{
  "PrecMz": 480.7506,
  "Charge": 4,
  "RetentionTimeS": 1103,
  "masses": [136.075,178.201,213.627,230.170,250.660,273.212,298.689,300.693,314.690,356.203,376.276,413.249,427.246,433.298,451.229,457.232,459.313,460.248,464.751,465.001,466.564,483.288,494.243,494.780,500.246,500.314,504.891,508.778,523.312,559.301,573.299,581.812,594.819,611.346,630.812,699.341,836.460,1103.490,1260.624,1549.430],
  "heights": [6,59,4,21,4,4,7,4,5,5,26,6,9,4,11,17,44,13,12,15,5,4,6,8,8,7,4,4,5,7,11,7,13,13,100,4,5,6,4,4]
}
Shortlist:
#1 (+229.16)-NRQPQYEDHM(+15.99)K(+229.16) 99%
Modifications: a TMT 6/10/11-plex tag on the N-terminus, oxidation on M10 and a TMT 6/10/11-plex tag on K11; Chemical formula: C76[13C]8H132N22[15N]2O25S; Theoretical neutral mass: 1918.9725 Da; Mass error: +0.4 ppm; Precursor neutral mass: 1918.973 Da
Annotation:
630.812 → b8^2
459.313 → y2-64
376.276 → y1
230.170 → intact tag
465.001 → precursor-64^4+i
611.346 → b3-17
464.751 → precursor-64^4
573.299 → b7^2
427.246 → b5^2
500.314 → b2
136.075 → Y immonium
314.690 → b3^2
523.312 → y2
466.564 → b9^3
836.460 → b5-17
508.778 → b6^2
699.341 → b9^2
483.288 → b2-17
250.660 → b2^2
1260.624 → b8

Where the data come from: The sample under study is from Mus musculus. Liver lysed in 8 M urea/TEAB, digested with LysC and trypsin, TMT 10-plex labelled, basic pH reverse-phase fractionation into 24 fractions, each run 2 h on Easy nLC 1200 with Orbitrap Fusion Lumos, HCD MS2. Sample details: run type: fraction series; material: liver; genotype: Hlcs floxed; time: 24 h fasted; tmt mix: eGFP-injected control and iCre-injected Hlcs liver knockout; fraction: 20. The protease here was trypsin. Acquired on Orbitrap Fusion Lumos with HCD.